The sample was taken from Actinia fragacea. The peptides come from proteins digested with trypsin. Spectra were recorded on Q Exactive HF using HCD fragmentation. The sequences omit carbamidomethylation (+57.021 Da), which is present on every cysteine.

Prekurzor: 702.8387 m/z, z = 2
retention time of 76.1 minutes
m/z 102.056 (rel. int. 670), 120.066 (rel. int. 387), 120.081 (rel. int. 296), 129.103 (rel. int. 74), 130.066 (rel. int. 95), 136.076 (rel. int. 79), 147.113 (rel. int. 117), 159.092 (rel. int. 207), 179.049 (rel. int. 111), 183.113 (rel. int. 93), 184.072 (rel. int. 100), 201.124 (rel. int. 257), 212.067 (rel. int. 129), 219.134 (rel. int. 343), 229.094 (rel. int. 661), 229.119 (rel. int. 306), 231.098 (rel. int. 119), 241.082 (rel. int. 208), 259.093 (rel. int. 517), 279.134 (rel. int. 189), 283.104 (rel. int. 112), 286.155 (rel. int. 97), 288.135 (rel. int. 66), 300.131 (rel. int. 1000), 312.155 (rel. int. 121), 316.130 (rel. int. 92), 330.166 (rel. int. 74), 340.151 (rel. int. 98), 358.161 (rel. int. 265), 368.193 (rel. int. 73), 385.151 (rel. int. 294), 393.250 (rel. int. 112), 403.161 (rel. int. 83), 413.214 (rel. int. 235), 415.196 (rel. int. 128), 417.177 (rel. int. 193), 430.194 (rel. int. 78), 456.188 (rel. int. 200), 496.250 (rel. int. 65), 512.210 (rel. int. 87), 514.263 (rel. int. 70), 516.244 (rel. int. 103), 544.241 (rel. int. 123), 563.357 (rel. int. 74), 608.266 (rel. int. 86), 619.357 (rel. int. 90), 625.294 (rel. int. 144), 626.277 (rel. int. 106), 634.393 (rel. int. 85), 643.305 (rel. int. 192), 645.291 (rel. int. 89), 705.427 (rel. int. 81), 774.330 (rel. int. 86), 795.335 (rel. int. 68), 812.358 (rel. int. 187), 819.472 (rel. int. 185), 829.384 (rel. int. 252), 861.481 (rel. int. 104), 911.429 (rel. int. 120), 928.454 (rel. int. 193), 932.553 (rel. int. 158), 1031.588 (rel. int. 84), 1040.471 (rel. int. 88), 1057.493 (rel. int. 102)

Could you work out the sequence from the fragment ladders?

Precursor m/z 702.8387, charge 2+, neutral mass 1403.663 Da.

b series, N-terminal residue first, counted from a proton (1.007):
b2 229.094: +228.087 = possibly M + P, or N + N (order not shown)
b3 300.131: +71.037 = A
b4 413.214: +113.083 = L/I
b5 514.263: +101.049 = T
b6 643.305: +129.042 = E
b7 829.384: +186.079 = W
b8 928.454: +99.070 = V
b9 1057.493: +129.039 = E
Remainder from the last b ion to MH+ minus water: 329.17 = a stretch that the mass alone does not identify

Partial sequence: <gap 228.087>ALTEWVE<gap 329.17>. I and L are not distinguished.

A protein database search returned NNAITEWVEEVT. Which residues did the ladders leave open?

The gap of 228.087 is NN, calculated 228.086.
The gap of 329.17 is EVT, calculated 329.159.
Peptide mass: 1403.657 Da (calculated).

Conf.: high, 99%
What each peak is: 300.131 [b(3)] | 102.056 [y(1)-H2O] | 229.094 [b(2)] | 259.093 [internal EE] | 120.066 [y(1)] | 219.134 [y(2)] | 229.119 [internal VE] | 358.161 [internal VEE] | 201.124 [y(2)-H2O] | 829.384 [b(7)] | 413.214 [b(4)] | 241.082 [internal EE-H2O] | 159.092 [imm(W)] | 417.177 [internal TEW] | 928.454 [b(8)] | 643.305 [b(6)] | 812.358 [b(7)-NH3] | 625.294 [b(6)-H2O] | 212.067 [b(2)-NH3] | 415.196 [internal EWV] | 544.241 [internal EWVE] | 911.429 [b(8)-NH3] | 231.098 [internal TE] | 283.104 [b(3)-NH3] | 626.277 [b(6)-NH3] | 516.244 [internal TEWV] | 1057.493 [b(9)] | 340.151 [internal VEE-H2O] | 286.155 [internal WV] | 316.130 [internal EW] | 1040.471 [b(9)-NH3] | 330.166 [y(3)-H2O] | 514.263 [b(5)] | 288.135 [internal EW-CO] | 496.250 [b(5)-H2O]